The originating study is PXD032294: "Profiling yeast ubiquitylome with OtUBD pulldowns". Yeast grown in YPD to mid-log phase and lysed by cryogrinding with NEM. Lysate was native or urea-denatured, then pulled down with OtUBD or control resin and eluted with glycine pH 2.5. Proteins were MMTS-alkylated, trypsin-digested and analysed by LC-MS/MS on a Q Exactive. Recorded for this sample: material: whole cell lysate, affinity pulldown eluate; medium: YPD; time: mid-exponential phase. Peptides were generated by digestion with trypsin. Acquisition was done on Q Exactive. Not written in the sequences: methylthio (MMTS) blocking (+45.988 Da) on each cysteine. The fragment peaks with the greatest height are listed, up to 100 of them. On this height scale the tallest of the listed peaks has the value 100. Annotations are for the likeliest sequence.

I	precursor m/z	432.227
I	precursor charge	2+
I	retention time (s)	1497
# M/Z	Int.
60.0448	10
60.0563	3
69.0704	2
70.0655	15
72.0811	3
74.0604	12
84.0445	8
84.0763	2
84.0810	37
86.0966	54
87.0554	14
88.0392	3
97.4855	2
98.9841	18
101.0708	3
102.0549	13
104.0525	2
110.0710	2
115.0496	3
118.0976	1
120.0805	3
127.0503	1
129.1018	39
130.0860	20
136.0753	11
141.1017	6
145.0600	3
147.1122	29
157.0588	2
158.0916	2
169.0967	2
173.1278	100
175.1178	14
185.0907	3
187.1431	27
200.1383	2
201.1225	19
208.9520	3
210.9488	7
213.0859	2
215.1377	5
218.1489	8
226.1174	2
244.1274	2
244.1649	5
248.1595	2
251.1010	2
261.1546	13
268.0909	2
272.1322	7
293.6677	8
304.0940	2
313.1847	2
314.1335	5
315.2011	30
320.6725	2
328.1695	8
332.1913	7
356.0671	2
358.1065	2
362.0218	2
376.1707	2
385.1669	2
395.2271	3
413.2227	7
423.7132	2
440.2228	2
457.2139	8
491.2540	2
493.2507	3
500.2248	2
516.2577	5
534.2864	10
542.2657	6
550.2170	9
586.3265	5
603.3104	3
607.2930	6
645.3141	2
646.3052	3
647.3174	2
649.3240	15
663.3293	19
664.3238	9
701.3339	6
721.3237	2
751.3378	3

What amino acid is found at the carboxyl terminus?
That is lysine (K).

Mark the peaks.
147.1122 y1 +K
261.1546 y2 +N
332.1913 y3 +A
534.2864 y5 +TT
663.3293 y6 +E
201.1225 b2 +SL
129.1018 y1-18
130.0860 y1-17
244.1274 y2-17
645.3141 y6-18
646.3052 y6-17
60.0448 a1
173.1278 a2
423.7132 parent-17(2+)
74.0604 immonium T
84.0445 immonium E-18
84.0810 immonium K-17
86.0966 immonium L/I
87.0554 immonium N
102.0549 immonium E

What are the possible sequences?
SLETTANK
Match confidence: very high

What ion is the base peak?
m/z 173.1278, ion a2, the first 2 residues (SL), charge 1+, minus CO.

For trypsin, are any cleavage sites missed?
No.

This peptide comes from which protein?
Lipid droplet organization protein LDO16 (LDO16, P40219), residues 133 to 140; number of other genes with the same peptide: 1.

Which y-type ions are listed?
y1, y2, y3, y5 and y6.